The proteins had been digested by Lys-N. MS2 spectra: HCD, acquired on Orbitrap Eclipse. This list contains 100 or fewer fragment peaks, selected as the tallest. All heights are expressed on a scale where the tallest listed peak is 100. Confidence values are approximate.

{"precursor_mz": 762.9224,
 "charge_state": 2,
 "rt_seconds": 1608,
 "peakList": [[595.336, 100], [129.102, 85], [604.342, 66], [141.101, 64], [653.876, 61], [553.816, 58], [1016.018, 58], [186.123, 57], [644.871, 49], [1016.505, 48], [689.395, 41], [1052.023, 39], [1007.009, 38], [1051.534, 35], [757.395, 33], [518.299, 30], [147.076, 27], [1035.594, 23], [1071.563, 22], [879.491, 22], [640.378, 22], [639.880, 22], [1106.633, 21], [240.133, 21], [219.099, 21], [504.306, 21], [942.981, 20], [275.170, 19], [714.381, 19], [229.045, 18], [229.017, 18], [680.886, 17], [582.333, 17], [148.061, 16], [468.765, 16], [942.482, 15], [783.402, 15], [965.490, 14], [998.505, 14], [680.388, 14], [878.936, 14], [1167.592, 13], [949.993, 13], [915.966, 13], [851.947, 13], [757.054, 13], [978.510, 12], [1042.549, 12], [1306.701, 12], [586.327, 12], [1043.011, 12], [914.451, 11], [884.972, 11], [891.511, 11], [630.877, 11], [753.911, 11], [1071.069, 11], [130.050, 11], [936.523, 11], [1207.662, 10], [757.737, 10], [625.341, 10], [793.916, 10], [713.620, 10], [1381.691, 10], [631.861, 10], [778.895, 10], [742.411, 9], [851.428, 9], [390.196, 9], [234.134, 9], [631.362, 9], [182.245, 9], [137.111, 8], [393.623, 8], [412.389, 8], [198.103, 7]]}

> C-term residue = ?
E, glutamate.

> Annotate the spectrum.
148.06 → y1
219.10 → y2
783.40 → y8
1167.59 → y12
879.49 → b8
936.52 → b9
468.77 → b9²⁺
1035.59 → b10
518.30 → b10²⁺
1106.63 → b11
553.82 → b11²⁺
1207.66 → b12
604.34 → b12²⁺
653.88 → b13²⁺
689.40 → b14²⁺
130.05 → y1-H2O
595.34 → b12-H2O²⁺
644.87 → b13-H2O²⁺
680.39 → b14-H2O²⁺
680.89 → b14-NH3²⁺
753.91 → precursor-H2O²⁺

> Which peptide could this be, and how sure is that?
KTKEGVVHGVATVAE
Assignment confidence: 0.99

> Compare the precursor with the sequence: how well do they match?
Compared with the calculated m/z (762.9227), the error amounts to -0.3 ppm.

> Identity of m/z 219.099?
The annotation at m/z 219.099 is y2, which stands for the last 2 residues (AE), charge 1+.

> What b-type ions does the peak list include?
b8, b9, b10, b11, b12, b13 and b14.